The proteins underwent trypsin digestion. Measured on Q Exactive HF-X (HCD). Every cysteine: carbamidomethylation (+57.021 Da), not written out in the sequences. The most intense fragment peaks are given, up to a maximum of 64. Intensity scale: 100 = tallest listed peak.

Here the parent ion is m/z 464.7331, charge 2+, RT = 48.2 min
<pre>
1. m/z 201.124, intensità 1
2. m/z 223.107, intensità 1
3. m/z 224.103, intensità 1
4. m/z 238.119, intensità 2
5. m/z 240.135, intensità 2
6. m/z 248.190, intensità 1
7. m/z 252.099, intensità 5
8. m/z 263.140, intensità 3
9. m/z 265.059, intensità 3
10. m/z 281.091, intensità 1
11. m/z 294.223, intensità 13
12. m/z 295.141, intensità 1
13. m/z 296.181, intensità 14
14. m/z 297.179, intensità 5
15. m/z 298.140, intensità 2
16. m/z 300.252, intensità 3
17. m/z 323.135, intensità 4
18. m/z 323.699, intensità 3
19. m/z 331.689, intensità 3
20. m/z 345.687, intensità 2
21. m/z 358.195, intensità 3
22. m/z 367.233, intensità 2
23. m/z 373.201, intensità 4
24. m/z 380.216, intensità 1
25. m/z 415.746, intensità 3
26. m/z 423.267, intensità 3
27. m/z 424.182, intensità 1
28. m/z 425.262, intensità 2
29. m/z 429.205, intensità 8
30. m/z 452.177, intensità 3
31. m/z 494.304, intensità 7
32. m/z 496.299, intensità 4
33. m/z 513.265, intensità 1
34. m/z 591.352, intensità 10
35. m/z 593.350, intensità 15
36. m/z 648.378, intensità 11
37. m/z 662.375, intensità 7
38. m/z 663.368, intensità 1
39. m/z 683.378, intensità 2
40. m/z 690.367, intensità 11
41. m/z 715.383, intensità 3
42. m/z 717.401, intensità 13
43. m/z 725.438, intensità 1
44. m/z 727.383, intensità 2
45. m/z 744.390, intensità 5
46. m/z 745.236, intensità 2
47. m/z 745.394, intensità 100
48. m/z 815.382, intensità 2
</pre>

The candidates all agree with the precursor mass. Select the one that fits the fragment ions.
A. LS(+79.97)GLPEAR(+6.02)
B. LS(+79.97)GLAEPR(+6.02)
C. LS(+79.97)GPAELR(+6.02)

Answer: C (LS(+79.97)GPAELR(+6.02)). Matched b and y ion counts: 5 for A, 5 for B and 8 for C.

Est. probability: 0.99
Peak assignments: [(296.181, "y5++"), (294.223, "y2"), (717.401, "y7-H3PO4"), (648.378, "y6"), (591.352, "y5"), (494.304, "y4"), (423.267, "y3"), (415.746, "parent-H3PO4++"), (298.140, "int PAE"), (815.382, "y7"), (240.135, "b3-H3PO4"), (281.091, "b2")]